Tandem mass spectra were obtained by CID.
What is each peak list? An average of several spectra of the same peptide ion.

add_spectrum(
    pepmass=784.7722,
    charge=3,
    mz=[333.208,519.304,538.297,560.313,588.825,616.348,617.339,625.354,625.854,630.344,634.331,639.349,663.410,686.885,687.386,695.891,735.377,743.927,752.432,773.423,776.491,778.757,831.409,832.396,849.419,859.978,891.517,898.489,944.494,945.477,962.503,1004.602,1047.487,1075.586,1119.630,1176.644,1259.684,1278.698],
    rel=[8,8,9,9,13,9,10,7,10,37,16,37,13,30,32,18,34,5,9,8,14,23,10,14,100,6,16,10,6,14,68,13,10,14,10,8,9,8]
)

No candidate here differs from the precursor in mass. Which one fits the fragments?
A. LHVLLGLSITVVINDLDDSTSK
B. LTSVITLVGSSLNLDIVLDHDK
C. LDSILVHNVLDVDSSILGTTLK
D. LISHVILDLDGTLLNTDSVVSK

The answer is LISHVILDLDGTLLNTDSVVSK, option D. The b and y ion matches total 1 for A, 0 for B, 1 for C and 20 for D.

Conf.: very strong
Peak annotations: y3 at 333.21, y5 at 519.30, y6 at 634.33, y7 at 735.38, y8 at 849.42, y9 at 962.50, y10 at 1075.59, y10 2+ at 538.30, b6 at 663.41, b7 at 776.49, b8 at 891.52, b9 at 1004.60, b10 at 1119.63, b10 2+ at 560.31, b11 at 1176.64, b11 2+ at 588.83, b12 2+ at 639.35, b13 2+ at 695.89, b14 2+ at 752.43, b16 2+ at 859.98, y8-H2O at 831.41, y8-NH3 at 832.40, y9-H2O at 944.49, y9-NH3 at 945.48, b12-H2O at 1259.68, b12-H2O 2+ at 630.34, b13-H2O 2+ at 686.89, p-H2O 3+ at 778.76, b13-H2O 2+ isotope at 687.39